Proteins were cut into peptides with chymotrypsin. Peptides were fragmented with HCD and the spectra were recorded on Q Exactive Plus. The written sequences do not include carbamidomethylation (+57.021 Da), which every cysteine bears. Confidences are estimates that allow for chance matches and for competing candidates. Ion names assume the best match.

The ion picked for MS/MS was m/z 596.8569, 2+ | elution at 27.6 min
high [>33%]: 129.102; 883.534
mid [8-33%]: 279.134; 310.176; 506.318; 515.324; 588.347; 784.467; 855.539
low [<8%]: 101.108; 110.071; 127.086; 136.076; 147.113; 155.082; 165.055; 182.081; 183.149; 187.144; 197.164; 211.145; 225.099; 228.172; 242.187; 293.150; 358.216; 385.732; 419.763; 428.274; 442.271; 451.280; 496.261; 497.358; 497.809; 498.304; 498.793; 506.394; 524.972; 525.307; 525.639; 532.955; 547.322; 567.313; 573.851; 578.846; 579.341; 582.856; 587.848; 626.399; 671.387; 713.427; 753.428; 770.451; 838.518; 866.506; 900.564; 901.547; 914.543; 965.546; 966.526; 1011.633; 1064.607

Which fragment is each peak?
101.11,a1
136.08,Imm-Y
182.08,y1
211.15,b2-17
228.17,b2
242.19,LK internal
293.15,y2-17
310.18,y2
385.73,b7^2+
442.27,b8^2+
497.36,b4
497.81,b9-17^2+
498.30,VLRE internal
506.32,b9^2+
567.31,y5
587.85,p-18^2+
588.35,p-17^2+
626.40,b5
713.43,b6
753.43,b7-17
770.45,b7
855.54,a8
866.51,b8-17
883.53,b8
965.55,y8
1011.63,b9
1064.61,y9

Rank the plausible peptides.
  KVLRESGLKY - 99%